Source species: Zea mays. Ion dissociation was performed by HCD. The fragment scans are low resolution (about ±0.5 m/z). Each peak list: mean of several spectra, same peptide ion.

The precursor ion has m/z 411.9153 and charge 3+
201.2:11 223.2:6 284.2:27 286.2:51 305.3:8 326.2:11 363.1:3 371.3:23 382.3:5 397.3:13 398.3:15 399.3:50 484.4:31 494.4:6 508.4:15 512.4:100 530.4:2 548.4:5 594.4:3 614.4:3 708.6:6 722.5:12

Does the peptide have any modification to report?
No, none to report.

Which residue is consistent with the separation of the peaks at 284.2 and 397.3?
The gap is 113.1, which matches leucine or isoleucine (L/I), residue mass 113.1.

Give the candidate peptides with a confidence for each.
ERILPVELHK
Chance of being right: 99%
Could also be: none close

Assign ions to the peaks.
y2 +HK (284.2) | y3 +L (397.3) | y6 +PVE (722.5) | b2 +ER (286.2) | b3 +I (399.3) | b4 +L (512.4) | b5(2+) +P (305.3) | b6 +V (708.6) | y4-H2O (508.4) | b3-NH3 (382.3) | b4-H2O (494.4) | a3 (371.3) | a4 (484.4)

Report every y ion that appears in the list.
y2, y3 and y6.

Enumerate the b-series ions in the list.
b2, b3, b4, b5 and b6.

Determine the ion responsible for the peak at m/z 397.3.
The identity of the m/z 397.3 peak is y3: the last 3 residues (LHK), charge 1+.